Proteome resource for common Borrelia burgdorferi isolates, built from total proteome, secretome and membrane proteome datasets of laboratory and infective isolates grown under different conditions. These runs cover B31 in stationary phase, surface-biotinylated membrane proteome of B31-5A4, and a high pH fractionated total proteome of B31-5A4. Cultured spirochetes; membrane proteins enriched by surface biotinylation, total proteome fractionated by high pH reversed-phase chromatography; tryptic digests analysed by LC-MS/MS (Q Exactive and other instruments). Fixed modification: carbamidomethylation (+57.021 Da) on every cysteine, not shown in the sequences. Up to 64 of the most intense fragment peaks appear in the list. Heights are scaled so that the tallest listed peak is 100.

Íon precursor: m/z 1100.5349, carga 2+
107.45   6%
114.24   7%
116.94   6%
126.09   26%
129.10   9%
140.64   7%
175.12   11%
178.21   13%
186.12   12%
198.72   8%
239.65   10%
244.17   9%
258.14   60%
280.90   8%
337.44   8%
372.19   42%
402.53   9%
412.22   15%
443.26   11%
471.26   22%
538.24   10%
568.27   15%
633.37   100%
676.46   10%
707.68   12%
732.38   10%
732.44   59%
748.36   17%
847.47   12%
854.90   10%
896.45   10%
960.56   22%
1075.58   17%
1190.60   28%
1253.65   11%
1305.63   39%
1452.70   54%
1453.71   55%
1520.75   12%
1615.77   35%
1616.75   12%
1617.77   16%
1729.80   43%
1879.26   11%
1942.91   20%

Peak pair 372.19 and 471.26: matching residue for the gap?
With a residue mass of 99.07, valine (V) matches the gap of 99.07.

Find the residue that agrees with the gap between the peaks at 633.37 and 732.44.
The peaks are 99.07 apart, matching valine (V) with residue mass 99.07.

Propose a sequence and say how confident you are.
(+42.01)-SKNVNYFDDDIDVPTFLR
Chance of being right: 98%
Next best: n/a

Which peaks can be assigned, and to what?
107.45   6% none
114.24   7% none
116.94   6% none
126.09   26% none
129.10   9% none
140.64   7% none
175.12   11% y1
178.21   13% none
186.12   12% none
198.72   8% none
239.65   10% none
244.17   9% none
258.14   60% b2
280.90   8% none
337.44   8% none
372.19   42% b3
402.53   9% none
412.22   15% none
443.26   11% a4
471.26   22% b4
538.24   10% none
568.27   15% b5-NH3
633.37   100% y5
676.46   10% none
707.68   12% none
732.38   10% none
732.44   59% y6
748.36   17% b6
847.47   12% y7
854.90   10% none
896.45   10% none
960.56   22% y8
1075.58   17% y9
1190.60   28% y10
1253.65   11% none
1305.63   39% y11
1452.70   54% y12
1453.71   55% y12 M+1
1520.75   12% none
1615.77   35% y13
1616.75   12% y13 M+1
1617.77   16% y13 M+2
1729.80   43% y14
1879.26   11% none
1942.91   20% y16

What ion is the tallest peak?
The peak at m/z 633.37 is the ion y5, which here means the last 5 residues (PTFLR), charge 1+.